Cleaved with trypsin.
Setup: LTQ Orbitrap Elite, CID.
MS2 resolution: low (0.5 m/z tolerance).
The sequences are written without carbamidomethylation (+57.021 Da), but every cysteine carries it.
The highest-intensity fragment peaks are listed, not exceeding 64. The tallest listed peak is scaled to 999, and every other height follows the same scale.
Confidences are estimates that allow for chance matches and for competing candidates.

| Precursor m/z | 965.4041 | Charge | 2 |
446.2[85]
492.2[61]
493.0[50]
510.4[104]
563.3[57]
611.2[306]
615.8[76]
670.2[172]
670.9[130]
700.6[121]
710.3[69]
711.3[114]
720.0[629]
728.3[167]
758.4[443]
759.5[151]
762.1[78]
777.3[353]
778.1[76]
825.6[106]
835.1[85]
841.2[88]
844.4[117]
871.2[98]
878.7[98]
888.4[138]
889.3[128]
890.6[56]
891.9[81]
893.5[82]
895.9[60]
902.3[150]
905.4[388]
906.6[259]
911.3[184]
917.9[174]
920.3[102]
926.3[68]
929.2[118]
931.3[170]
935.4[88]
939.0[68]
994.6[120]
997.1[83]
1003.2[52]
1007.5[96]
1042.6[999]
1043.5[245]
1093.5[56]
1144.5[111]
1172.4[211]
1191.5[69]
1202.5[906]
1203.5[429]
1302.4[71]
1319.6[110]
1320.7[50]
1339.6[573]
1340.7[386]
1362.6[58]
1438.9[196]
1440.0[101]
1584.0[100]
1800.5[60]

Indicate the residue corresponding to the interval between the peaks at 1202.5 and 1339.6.
Difference 137.1, in line with histidine (H) (residue mass 137.1).

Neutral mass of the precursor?
(m/z − 1.00728) × 2 = 1928.794 Da.

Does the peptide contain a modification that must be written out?
No reportable modification.

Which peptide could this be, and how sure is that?
CTDDVHCHFFTYATR (prob. 99%)

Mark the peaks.
510.4 (y4) | 563.3 (a5) | 611.2 (y5) | 710.3 (b6-H2O) | 720.0 (y11²⁺) | 728.3 (b6) | 758.4 (y6) | 759.5 (y6 M+1) | 777.3 (y12²⁺) | 835.1 (y13²⁺) | 888.4 (b7 or y7-NH3) | 905.4 (y7) | 906.6 (y7 M+1) | 1042.6 (y8) | 1043.5 (y8 M+1) | 1172.4 (b9) | 1202.5 (y9) | 1203.5 (y9 M+1) | 1302.4 (b10-NH3) | 1319.6 (b10) | 1320.7 (b10 M+1) | 1339.6 (y10) | 1340.7 (y10 M+1) | 1438.9 (y11) | 1440.0 (y11 M+1)

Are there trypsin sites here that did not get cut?
None were missed.